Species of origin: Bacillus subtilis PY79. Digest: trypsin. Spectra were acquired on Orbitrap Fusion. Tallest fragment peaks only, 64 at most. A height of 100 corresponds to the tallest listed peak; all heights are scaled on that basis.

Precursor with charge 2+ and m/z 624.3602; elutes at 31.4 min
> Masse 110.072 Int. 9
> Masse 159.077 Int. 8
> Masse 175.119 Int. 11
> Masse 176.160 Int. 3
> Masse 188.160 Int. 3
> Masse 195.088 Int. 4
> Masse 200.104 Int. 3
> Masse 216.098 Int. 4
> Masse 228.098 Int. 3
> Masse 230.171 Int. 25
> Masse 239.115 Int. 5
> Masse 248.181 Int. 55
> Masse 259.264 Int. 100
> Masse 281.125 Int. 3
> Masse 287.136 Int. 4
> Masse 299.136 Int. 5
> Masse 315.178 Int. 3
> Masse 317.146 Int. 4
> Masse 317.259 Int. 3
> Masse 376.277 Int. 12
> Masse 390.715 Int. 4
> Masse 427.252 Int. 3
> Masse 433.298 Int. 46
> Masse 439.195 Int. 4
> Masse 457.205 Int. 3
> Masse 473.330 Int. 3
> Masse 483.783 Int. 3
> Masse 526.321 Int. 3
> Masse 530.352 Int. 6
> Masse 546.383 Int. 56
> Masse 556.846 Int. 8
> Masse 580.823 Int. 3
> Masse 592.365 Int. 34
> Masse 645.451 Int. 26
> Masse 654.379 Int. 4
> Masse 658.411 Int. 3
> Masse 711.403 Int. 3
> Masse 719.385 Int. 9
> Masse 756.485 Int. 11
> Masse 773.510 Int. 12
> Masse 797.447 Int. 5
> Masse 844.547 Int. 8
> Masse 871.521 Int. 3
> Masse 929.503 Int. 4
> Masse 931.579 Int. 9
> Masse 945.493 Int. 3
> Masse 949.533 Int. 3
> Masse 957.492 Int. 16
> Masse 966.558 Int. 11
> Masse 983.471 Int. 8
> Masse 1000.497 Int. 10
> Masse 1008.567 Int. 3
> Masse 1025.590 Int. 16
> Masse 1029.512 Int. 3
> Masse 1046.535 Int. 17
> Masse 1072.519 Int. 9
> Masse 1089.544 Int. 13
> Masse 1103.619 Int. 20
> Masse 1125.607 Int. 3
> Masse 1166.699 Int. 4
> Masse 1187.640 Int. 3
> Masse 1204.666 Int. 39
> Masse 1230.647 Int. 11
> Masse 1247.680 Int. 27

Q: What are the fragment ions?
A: 376.277 y1 +K[+229.1629] | 433.298 y2 +G | 546.383 y3 +L | 645.451 y4 +V | 773.510 y5 +Q | 844.547 y6 +A | 931.579 y7 +S | 159.077 b2 +SA | 216.098 b3 +G | 317.146 b4 +T | 756.485 y5-NH3 | 299.136 b4-H2O | 457.205 b6-H2O | 287.136 internal SAQ | 230.171 intact tag

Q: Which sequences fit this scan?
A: SAGTSAQVLGK[+229.1629] (confident, 99%)

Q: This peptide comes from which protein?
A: Large ribosomal subunit protein uL2 (rplB, P42919), residues 157 to 167.

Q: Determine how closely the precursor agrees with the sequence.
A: That is an error of -2.0 ppm, since the calculated m/z is 624.3615.

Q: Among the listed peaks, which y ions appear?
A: y1, y2, y3, y4, y5, y6 and y7.

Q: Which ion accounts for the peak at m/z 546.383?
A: m/z 546.383 represents y3, namely the last 3 residues (LGK), charge 1+.